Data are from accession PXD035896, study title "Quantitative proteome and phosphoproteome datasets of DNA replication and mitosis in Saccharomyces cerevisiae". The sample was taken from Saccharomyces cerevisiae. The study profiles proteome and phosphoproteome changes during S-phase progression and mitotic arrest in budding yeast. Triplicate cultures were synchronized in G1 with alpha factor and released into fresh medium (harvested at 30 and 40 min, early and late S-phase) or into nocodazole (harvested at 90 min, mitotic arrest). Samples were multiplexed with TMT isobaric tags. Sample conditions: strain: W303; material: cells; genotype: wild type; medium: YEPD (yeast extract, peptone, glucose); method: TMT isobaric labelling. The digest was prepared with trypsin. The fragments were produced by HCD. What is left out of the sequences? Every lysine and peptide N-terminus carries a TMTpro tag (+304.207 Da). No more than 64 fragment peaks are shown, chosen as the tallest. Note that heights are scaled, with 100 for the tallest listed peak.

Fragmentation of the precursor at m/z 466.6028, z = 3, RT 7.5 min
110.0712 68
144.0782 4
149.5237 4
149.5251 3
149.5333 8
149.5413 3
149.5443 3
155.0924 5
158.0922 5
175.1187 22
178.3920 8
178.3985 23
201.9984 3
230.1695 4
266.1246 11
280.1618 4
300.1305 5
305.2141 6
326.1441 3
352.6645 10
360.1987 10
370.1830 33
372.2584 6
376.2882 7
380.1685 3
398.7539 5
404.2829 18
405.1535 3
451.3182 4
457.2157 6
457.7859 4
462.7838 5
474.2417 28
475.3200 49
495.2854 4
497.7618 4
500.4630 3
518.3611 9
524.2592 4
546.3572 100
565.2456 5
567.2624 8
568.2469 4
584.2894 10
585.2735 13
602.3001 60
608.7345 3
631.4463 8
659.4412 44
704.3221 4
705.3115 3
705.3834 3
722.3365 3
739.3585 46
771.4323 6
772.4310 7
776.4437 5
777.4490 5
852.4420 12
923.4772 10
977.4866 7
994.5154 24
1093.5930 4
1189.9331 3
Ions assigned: y1 at 175.1187, y3 at 360.1987, y4 at 474.2417, y5 at 602.3001, y6 at 739.3585, y6^2+ at 370.1830, y7 at 852.4420, y8 at 923.4772, y9 at 994.5154, y9^2+ at 497.7618, b1 at 404.2829, b2 at 475.3200, b3 at 546.3572, b4 at 659.4412, b5^2+ at 398.7539, b6^2+ at 462.7838, y1-NH3 at 158.0922, y4-NH3 at 457.2157, y5-NH3 at 585.2735, y6-NH3 at 722.3365, y9-NH3 at 977.4866, a1 at 376.2882, a3 at 518.3611, a4 at 631.4463, int(HQ) at 266.1246, int(QNG) at 300.1305, int(HQN) at 380.1685, H immonium at 110.0712, tag ion at 305.2141
ID: VAAIHQNGQR (very high, 99%)
Mods: only the fixed ones; Theoretical neutral mass: 1396.7860 Da; Precursor mass error: +0.4 ppm; Intensity explained: 77%; Backbone bonds with an ion: 8 of 9; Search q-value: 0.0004; Precursor neutral mass: 1396.787 Da